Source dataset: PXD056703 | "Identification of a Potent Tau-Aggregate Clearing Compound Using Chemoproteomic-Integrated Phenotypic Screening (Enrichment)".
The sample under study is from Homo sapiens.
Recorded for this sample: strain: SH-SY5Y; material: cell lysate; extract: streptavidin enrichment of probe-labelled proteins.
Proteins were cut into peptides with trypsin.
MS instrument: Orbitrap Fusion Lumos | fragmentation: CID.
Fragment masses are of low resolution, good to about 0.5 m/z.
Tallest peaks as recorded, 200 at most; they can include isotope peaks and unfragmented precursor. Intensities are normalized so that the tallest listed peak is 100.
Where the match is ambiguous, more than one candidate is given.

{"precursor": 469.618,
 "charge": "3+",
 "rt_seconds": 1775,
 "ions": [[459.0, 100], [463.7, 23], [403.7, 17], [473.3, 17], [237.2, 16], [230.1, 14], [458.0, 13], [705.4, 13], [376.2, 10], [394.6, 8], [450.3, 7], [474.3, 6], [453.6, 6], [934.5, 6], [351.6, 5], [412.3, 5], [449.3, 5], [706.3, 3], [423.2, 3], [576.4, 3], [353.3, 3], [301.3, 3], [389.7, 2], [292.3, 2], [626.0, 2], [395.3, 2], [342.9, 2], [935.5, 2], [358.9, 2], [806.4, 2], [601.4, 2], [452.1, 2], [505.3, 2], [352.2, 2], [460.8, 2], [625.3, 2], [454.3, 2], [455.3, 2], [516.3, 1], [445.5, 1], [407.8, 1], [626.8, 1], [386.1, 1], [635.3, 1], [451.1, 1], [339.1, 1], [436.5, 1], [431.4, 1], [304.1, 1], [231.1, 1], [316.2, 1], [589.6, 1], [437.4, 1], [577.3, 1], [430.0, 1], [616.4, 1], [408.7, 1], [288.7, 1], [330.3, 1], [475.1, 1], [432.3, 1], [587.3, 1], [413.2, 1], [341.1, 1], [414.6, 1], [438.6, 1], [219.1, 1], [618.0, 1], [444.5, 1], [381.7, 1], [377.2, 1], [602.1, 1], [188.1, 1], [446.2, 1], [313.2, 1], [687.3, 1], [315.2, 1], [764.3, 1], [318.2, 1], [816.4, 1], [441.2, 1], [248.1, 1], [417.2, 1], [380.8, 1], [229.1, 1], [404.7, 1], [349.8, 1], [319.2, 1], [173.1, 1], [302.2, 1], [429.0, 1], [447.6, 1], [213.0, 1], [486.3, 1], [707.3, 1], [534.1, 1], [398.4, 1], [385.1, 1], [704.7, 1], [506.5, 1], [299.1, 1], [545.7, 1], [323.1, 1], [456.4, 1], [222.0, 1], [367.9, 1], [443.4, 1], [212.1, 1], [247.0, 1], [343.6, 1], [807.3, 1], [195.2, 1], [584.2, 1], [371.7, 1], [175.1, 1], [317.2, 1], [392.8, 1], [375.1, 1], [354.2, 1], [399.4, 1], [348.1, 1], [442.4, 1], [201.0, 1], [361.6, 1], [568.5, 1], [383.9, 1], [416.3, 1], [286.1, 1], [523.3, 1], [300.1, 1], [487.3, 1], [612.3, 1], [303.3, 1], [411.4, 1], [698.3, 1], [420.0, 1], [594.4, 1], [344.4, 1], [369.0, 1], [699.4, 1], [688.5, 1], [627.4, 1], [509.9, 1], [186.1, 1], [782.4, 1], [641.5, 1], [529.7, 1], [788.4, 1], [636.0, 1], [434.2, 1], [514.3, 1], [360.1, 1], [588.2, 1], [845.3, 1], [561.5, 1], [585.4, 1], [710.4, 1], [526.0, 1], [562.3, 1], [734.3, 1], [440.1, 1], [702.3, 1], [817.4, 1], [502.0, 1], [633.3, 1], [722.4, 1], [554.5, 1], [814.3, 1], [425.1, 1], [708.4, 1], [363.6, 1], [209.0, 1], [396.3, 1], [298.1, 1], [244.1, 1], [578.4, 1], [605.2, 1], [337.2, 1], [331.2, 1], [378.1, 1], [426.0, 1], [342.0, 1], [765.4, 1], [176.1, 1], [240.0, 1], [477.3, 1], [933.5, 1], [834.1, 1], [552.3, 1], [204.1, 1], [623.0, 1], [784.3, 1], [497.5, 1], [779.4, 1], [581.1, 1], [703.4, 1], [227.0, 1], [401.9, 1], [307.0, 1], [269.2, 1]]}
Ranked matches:
- K(tmt)FAETQPK(tmt): 80%
- (tmt)-KFAETQPK(tmt): 5%
Protein: Elongation factor 1-gamma (EEF1G, P26641); Position in protein: 220-227; Organism: Homo sapiens; Precursor neutral mass: 1405.832 Da
Ion assignments, assuming the first: 459.0 (b6-H2O²⁺), 463.7 (parent-H2O³⁺), 403.7 (b5²⁺), 473.3 (y2), 237.2 (y2²⁺), 705.4 (b4), 376.2 (y1), 394.6 (b5-H2O²⁺), 474.3 (y2 M+1), 934.5 (b6), 351.6 (y4²⁺), 706.3 (b4 M+1), 576.4 (b3), 353.3 (b4²⁺), 301.3 (y3²⁺), 935.5 (b6 M+1), 577.3 (b3 M+1), 377.2 (y1 M+1)